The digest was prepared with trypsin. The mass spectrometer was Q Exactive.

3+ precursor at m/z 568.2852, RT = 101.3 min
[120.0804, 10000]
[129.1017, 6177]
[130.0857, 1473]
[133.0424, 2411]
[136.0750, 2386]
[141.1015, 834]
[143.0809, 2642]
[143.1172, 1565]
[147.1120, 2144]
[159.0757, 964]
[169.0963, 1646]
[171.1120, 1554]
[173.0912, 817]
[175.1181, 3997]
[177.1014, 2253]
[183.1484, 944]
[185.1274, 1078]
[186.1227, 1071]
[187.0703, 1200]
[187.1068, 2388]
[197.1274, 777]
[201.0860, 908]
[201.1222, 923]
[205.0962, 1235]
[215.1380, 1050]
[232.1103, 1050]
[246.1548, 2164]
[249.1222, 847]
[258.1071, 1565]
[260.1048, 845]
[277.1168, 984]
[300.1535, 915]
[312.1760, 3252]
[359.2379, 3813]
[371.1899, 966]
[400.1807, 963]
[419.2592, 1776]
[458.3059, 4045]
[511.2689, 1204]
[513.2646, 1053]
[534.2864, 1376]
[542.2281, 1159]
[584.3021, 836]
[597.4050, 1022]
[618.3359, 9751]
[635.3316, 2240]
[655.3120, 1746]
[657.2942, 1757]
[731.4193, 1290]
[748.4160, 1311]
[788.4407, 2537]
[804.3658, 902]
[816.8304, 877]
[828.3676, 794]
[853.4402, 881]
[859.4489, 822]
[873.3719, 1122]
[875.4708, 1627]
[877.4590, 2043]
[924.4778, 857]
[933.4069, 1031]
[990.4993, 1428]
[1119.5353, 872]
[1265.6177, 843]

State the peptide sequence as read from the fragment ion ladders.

The precursor m/z of 568.2852 at charge 3+ translates to a neutral mass of 1701.834 Da.

y ladder as read from the C-terminus, with water plus a proton (19.018) as the base:
y1 175.1181: +156.1003 = R
y2 246.1548: +71.0367 = A
y3 359.2379: +113.0831 = L/I
y4 458.3059: +99.0680 = V
y5 618.3359: +160.0300 = C(+57.02)
y6 731.4193: +113.0834 = L/I
y7 788.4407: +57.0214 = G
y8 875.4708: +87.0301 = S
y9 990.4993: +115.0285 = D
y10 1119.5353: +129.0360 = E
Subtracting the last y ion from MH+: 583.31 = a gap of unknown composition

b series read N-terminus first; origin at a proton (1.007):
b2 143.0809: +142.0736 = a mass that would fit A + A
b ion 400.1807: +257.0998 = a gap that fits A + W, or C(+57.02) + P, or E + Q (order open)
b ion 513.2646: +113.0839 = L/I
b ion 584.3021: +71.0375 = A
b ion 828.3676: +244.0655 = a gap that fits D + E (order open)

Putting the steps together: <142.0736><257.0998>LAEDSGLC(cam)VLAR. This is not a full sequence. Each L may be isoleucine.

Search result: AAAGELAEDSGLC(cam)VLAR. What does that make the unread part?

The gap of 142.0736 is AA, calculated 142.074.
The gap of 257.0998 is AGE, calculated 257.101.
Peptide mass: 1701.836 Da (calculated).

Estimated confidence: 99%
Peak identities: 175.1181 y1 | 246.1548 y2 | 359.2379 y3 | 458.3059 y4 | 618.3359 y5 | 731.4193 y6 | 788.4407 y7 | 875.4708 y8 | 990.4993 y9 | 1119.5353 y10 | 143.0809 b2 | 400.1807 b5 | 513.2646 b6 | 584.3021 b7 | 828.3676 b9 | 186.1227 a3 | 258.1071 internal-AGE | 300.1535 internal-GEL | 371.1899 internal-AGEL | 133.0424 Imm-C(cam)